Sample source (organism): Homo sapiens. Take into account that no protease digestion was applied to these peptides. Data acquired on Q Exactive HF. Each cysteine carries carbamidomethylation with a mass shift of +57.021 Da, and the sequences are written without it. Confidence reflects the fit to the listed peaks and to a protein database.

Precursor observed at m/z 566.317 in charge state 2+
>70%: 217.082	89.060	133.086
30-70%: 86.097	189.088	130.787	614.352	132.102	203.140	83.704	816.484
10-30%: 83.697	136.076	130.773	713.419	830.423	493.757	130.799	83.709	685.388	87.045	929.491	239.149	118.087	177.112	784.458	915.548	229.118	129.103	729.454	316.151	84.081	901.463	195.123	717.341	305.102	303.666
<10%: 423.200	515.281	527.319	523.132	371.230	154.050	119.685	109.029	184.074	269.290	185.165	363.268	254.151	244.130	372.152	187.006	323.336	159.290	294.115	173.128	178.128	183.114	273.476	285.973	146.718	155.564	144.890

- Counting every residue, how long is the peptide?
  11 amino acid residues.

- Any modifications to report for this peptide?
  None.

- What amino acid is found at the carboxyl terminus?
  Leucine or isoleucine, L/I.

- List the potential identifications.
  SEVSADKLVAL, very high

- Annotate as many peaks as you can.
  - 84.081: Imm-K-NH3
- 86.097: Imm-L/I
- 132.102: y1
- 189.088: a2
- 203.140: y2
- 217.082: b2
- 316.151: b3
- 717.341: b7
- 729.454: y7
- 816.484: y8
- 830.423: b8
- 915.548: y9
- 929.491: b9